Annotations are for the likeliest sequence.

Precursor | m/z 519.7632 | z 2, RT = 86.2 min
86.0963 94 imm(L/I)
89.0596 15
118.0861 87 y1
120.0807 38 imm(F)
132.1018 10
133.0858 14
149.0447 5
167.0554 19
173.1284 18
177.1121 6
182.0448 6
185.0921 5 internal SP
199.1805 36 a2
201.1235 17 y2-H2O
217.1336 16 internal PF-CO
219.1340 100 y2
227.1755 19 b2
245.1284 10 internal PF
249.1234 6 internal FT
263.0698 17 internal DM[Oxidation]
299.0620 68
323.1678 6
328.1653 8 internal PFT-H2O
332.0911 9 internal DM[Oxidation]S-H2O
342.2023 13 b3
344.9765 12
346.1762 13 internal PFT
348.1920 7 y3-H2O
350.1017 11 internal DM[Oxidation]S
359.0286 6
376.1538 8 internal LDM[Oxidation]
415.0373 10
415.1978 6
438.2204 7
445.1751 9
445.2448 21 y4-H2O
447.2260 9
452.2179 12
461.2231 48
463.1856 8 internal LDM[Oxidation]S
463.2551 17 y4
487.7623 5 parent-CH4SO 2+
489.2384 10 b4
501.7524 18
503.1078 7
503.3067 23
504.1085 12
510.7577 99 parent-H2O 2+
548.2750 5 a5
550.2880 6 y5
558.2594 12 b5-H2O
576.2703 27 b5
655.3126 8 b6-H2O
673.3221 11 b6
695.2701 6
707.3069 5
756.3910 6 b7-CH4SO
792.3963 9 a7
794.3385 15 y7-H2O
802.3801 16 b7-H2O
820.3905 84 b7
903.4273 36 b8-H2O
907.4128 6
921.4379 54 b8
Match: ILDM[Oxidation]SPFTV
Confidence: 99%
Modifications: oxidation on M4; Molecular formula: C47H75N9O15S; Calculated monoisotopic mass: 1037.5103 Da; Share of listed intensity explained: 72%; Backbone bonds with an ion: 7 of 8; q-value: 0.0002; Protein match: H(+)/Cl(-) exchange transporter 3 (CLCN3, P51790); Precursor neutral mass: 1037.512 Da

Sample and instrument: Sampled organism(s): Homo sapiens. Recorded for this sample: run type: fraction series; strain: SK-N-MC expressing HLA-A*02:01; material: cells; health: Ewing sarcoma; treatment: interferon gamma; dose: 100 IU/mL; time: 24 h; extract: HLA class I peptides (bb7.2 immunoprecipitation); fraction: 2. Measurement was carried out with no protease digestion. Instrument used: Orbitrap Fusion. Fragmentation used: HCD.